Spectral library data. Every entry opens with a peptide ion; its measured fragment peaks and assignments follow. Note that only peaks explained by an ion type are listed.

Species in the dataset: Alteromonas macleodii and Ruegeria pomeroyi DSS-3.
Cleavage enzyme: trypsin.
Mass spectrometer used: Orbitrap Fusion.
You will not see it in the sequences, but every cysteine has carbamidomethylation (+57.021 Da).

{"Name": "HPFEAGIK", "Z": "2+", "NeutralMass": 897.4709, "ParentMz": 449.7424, "peak_list": [[235.119,0.72,"b2"],[260.197,0.19,"y2"],[317.218,0.18,"y3"],[364.176,0.55,"b3-H2O"],[374.170,0.36,"PFE internal"],[381.213,0.29,"y7++"],[388.255,0.41,"y4"],[405.174,0.08,"FEAG internal"],[440.736,0.29,"parent-H2O++"],[445.207,0.14,"PFEA internal"],[499.290,0.07,"y5-H2O"],[502.228,0.29,"PFEAG internal"],[517.297,0.24,"y5"],[611.293,0.07,"a6"],[615.311,0.15,"PFEAGI internal"],[621.276,0.40,"b6-H2O"],[639.287,0.28,"b6"],[664.366,0.43,"y6"],[734.361,0.19,"b7-H2O"],[761.418,1.00,"y7"]]}
Chance of being right: 0.99

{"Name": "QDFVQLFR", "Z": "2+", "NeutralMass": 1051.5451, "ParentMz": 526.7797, "peak_list": [[158.092,0.13,"y1-NH3"],[175.119,0.62,"y1"],[216.098,0.08,"a2"],[219.149,0.15,"FV-CO internal"],[226.082,0.43,"b2-H2O"],[227.066,0.13,"b2-NH3"],[228.134,0.09,"VQ internal"],[233.164,0.12,"LF-CO internal"],[235.107,0.18,"DF-CO internal"],[244.092,0.19,"b2"],[247.143,0.04,"FV internal"],[261.159,0.08,"LF internal"],[263.102,0.09,"DF internal"],[305.160,0.17,"y2-NH3"],[322.187,0.31,"y2"],[373.149,0.15,"b3-H2O"],[374.132,0.14,"b3-NH3"],[375.202,0.07,"FVQ internal"],[391.156,0.10,"b3"],[418.245,0.07,"y3-NH3"],[435.271,0.49,"y3"],[472.217,0.06,"b4-H2O"],[473.205,0.06,"b4-NH3"],[517.774,0.54,"parent-H2O++"],[545.319,0.12,"y4-H2O"],[546.304,0.26,"y4-NH3"],[563.329,1.00,"y4"],[600.277,0.08,"b5-H2O"],[662.397,0.51,"y5"],[713.357,0.04,"b6-H2O"],[809.465,0.59,"y6"],[924.491,0.22,"y7"]]}
Chance of being right: 0.99

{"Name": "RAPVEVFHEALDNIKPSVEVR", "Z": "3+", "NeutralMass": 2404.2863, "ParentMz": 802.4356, "peak_list": [[169.098,0.09,"AP internal"],[175.119,0.46,"y1"],[185.092,0.08,"PS internal"],[185.128,0.08,"AL internal"],[274.187,0.41,"y2"],[468.757,0.26,"b8++"],[533.277,0.57,"b9++"],[553.312,0.15,"b5"],[568.797,0.56,"b10++"],[625.338,0.13,"b11++"],[652.381,0.17,"b6"],[670.876,0.08,"y12++"],[682.852,0.27,"b12++"],[686.383,1.00,"y6"],[739.873,0.40,"b13++"],[782.426,0.09,"b7-NH3"],[796.422,0.23,"b14++"],[799.447,0.36,"b7"],[814.479,0.36,"y7"],[936.511,0.12,"b8"],[1041.601,0.16,"y9"],[1156.634,0.24,"y10"],[1269.720,0.14,"y11"],[1340.754,0.14,"y12"],[1364.708,0.09,"b12"],[1469.797,0.08,"y13"]]}
Chance of being right: 0.99

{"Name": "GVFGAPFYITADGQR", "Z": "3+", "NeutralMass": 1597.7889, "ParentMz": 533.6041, "peak_list": [[157.097,0.15,"b2"],[158.092,0.09,"y1-NH3"],[169.097,0.06,"AP internal"],[173.092,0.09,"TA internal"],[175.119,0.39,"y1"],[186.087,0.07,"GQ internal"],[187.144,0.09,"IT-CO internal"],[197.129,0.07,"IT-H2O internal"],[205.097,0.17,"FG internal"],[215.138,0.06,"IT internal"],[217.133,0.43,"PF-CO internal"],[226.119,0.06,"GAP internal"],[245.128,0.45,"PF internal"],[276.134,0.09,"FGA internal"],[360.199,1.00,"y3"],[404.228,0.12,"a5"],[408.192,0.30,"PFY internal"],[432.223,0.08,"b5"],[475.225,0.37,"y4"],[546.262,0.48,"y5"],[647.309,0.97,"y6"],[760.393,0.35,"y7"],[923.456,0.29,"y8"],[1070.525,0.10,"y9"]]}
Chance of being right: 0.99